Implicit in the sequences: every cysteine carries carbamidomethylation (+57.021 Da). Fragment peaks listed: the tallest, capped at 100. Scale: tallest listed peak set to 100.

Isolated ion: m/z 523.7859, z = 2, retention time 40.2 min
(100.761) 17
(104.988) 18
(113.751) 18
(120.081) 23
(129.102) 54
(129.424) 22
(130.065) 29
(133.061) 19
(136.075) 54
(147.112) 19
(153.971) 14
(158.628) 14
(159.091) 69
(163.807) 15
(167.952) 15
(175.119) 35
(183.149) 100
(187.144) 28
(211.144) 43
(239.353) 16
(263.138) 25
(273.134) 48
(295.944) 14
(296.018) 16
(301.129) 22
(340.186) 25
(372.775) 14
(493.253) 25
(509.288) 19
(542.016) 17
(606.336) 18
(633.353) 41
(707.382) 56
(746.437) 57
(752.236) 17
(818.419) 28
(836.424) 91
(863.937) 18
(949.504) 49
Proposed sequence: PLETLGNFR, 0.99
Mods: none; Formula: C47H75N13O14; Calculated monoisotopic mass: 1045.5556 Da; Explained intensity: 40%; Bonds covered: 6 of 8; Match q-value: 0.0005; Organism: Homo sapiens; Observed mass: 1045.557 Da
Assigned peaks: 175.119 is y1, 493.253 is y4, 606.336 is y5, 707.382 is y6, 836.424 is y7, 949.504 is y8, 211.144 is b2, 340.186 is b3, 818.419 is y7-H2O, 183.149 is a2, 120.081 is imm. F

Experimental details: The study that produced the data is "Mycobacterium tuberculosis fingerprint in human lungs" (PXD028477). The study covers Homo sapiens and Mycobacterium tuberculosis H37Rv. Sample conditions: material: exhaled breath condensate; extract: total protein, trypsin digest. Digestion protease: trypsin. Instrument used: Q Exactive HF-X.